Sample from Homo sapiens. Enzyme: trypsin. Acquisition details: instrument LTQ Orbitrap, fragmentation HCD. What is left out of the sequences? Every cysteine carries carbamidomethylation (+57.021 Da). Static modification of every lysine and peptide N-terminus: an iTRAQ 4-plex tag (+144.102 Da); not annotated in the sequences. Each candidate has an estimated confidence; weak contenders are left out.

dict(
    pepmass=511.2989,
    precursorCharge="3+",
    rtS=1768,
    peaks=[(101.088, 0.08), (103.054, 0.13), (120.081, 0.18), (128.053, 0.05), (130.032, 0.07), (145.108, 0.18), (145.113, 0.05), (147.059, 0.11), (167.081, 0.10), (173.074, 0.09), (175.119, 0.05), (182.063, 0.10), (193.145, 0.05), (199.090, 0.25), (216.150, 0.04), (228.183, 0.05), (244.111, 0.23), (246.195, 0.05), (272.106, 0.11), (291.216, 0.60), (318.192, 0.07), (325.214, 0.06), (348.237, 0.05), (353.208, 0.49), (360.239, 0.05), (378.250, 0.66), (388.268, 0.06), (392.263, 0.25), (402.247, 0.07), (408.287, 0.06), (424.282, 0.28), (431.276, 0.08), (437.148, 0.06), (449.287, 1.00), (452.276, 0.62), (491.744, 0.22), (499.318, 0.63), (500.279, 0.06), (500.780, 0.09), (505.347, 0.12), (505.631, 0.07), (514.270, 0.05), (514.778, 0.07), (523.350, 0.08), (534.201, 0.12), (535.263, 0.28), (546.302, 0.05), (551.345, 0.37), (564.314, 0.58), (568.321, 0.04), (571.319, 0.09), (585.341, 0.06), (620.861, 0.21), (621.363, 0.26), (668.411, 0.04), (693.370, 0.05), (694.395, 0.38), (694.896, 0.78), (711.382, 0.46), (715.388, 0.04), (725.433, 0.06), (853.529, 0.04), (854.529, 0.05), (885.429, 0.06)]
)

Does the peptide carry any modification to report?
No, there is none to report.

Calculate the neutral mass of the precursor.
The calculation (m/z − 1.00728) × 3 returns 1530.875 Da.

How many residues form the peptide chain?
It has 10 residues.

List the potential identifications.
#1 FAGDKGYLTK (confidence 99%)

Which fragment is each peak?
y1: 291.216
y2: 392.263
y3: 505.347
y4: 668.411
y5: 725.433
y6++: 499.318
y8++: 585.341
y9++: 620.861
b4: 535.263
immonium F: 120.081
intact tag: 145.108
y9++ isotope: 621.363

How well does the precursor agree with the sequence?
The error is -1.5 ppm, given a calculated m/z of 511.2997.